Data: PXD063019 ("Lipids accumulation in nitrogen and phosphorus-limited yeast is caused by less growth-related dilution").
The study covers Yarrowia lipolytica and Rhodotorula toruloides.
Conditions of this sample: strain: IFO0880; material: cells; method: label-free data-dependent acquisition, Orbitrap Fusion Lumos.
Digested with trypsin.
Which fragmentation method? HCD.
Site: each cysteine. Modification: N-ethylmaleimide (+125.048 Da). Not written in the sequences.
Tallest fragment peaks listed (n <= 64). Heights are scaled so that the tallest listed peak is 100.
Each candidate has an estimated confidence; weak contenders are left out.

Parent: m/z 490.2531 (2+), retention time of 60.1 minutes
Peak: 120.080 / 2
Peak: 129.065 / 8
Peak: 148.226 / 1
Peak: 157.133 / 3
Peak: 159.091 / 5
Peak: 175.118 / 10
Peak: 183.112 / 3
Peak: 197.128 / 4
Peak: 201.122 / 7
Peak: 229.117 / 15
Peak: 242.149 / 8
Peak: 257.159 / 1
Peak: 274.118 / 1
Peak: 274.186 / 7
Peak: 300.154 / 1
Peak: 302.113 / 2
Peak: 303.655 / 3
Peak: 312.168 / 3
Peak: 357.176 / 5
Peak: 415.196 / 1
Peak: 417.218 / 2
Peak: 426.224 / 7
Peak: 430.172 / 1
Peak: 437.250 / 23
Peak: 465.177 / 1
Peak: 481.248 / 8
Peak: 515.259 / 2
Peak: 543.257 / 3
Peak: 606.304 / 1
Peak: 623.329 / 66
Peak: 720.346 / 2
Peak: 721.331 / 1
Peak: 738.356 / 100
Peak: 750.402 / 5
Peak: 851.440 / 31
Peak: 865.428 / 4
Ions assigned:
* 175.118 = y1
* 274.186 = y2
* 437.250 = y3
* 623.329 = y4
* 312.168 = y4 2+
* 738.356 = y5
* 851.440 = y6
* 426.224 = y6 2+
* 129.065 = b2
* 242.149 = b3
* 357.176 = b4
* 543.257 = b5
* 257.159 = y2-NH3
* 606.304 = y4-NH3
* 303.655 = y4-NH3 2+
* 720.346 = y5-H2O
* 721.331 = y5-NH3
* 417.218 = y6-H2O 2+
* 515.259 = a5
* 481.248 = precursor-H2O 2+
* 201.122 = int. LD-CO
* 229.117 = int. LD
* 274.118 = int. DW-CO
* 300.154 = int. ALD
* 302.113 = int. DW
* 415.196 = int. LDW
* 465.177 = int. DWY
* 159.091 = Imm-W
Proposed sequence: GALDWYVR (confidence 99%)
Mods: none; Formula: C46H66N12O12; Precursor mass error: -0.7 ppm; Share of listed intensity explained: 93%; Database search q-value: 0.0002; Observed mass: 978.492 Da